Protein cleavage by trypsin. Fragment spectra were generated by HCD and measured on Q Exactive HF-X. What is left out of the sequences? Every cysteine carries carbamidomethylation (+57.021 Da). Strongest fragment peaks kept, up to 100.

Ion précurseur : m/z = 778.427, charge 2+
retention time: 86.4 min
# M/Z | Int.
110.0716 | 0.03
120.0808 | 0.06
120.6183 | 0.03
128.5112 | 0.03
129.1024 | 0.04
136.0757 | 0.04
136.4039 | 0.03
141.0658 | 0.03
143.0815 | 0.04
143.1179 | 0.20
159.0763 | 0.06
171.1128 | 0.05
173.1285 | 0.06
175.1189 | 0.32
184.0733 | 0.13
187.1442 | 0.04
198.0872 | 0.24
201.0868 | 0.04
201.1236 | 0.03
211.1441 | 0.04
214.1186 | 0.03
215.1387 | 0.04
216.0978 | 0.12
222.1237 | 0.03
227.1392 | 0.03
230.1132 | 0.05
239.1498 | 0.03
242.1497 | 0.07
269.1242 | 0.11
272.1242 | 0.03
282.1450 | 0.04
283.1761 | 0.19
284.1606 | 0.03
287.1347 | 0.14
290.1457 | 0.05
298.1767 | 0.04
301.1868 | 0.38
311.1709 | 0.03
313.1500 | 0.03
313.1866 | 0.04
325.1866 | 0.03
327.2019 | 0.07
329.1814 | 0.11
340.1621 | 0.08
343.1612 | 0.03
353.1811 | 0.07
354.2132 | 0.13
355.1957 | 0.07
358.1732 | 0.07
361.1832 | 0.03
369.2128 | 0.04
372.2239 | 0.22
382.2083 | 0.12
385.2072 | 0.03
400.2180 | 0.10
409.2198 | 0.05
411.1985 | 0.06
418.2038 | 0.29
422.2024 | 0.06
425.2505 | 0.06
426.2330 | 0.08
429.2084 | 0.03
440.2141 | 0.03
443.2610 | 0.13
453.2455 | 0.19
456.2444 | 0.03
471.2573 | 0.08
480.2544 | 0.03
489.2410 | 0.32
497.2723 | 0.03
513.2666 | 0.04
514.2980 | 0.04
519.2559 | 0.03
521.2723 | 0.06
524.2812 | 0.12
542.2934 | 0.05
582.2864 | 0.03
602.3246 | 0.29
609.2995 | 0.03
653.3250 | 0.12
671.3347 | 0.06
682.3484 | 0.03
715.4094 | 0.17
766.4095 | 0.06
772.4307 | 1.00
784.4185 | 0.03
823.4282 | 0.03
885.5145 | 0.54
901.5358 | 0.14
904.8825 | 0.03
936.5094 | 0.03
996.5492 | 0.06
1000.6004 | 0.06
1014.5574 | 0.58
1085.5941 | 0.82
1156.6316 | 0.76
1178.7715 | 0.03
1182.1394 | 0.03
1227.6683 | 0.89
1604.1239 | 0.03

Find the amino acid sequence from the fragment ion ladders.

Charge 2+ and m/z 778.427 put the neutral mass of the precursor at 1554.839 Da.

y series, read from the C-terminus, beginning at water plus a proton (19.018):
y1 175.1189: +156.1011 = R
y2 290.1457: +115.0268 = D
y3 361.1832: +71.0375 = A
y4 418.2038: +57.0206 = G
y5 489.2410: +71.0372 = A
y6 602.3246: +113.0836 = L/I
y7 715.4094: +113.0848 = L/I
y8 772.4307: +57.0213 = G
y9 885.5145: +113.0838 = L/I
y10 1014.5574: +129.0429 = E
y11 1085.5941: +71.0367 = A
y12 1156.6316: +71.0375 = A
y13 1227.6683: +71.0367 = A
Remaining mass between the last y ion and MH+: 328.18 = a gap, not read here

b ladder, starting at 1.007 for a proton, read from the N-terminus:
b2 159.0763: +158.0690 = a gap, perhaps A + S, or G + T
b3 216.0978: +57.0215 = G
b4 329.1814: +113.0836 = L/I
b5 400.2180: +71.0366 = A
b6 471.2573: +71.0393 = A
b7 542.2934: +71.0361 = A
b8 671.3347: +129.0413 = E
b9 784.4185: +113.0838 = L/I

Together the steps give {158.0690}GLAAAELGLLAGADR, with each open stretch written as its mass. L is written for L/I.

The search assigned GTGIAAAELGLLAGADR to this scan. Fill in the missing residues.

- GT: calculated 158.069, observed 158.0690
Whole peptide: calculated 1554.837 Da, measured 1554.839.

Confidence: 99%
Peak identities:
ion	m/z
b2-H2O	141.07
internal AA	143.08
internal GI-CO	143.12
b2	159.08
internal GI	171.11
y1	175.12
b3-H2O	198.09
internal AE	201.09
internal AAA	214.12
b3	216.10
internal GIA	242.15
internal AAE	272.12
y2	290.15
a4	301.19
b4-H2O	311.17
internal GIAA	313.19
internal IAAA	327.20
b4	329.18
internal AAAE	343.16
y3	361.18
a5	372.22
b5-H2O	382.21
internal AAEL	385.21
b5	400.22
y4	418.20
y9(2+)	443.26
b6-H2O	453.25
b6	471.26
y5	489.24
a7	514.30
b7-H2O	524.28
b7	542.29
y6	602.32
b8-H2O	653.33
b8	671.33
y7	715.41
b9-H2O	766.41
y8	772.43
b9	784.42
b10-H2O	823.43
y9	885.51
b11-H2O	936.51
y10-H2O	996.55
y10	1014.56
y11	1085.59
y12	1156.63
y13	1227.67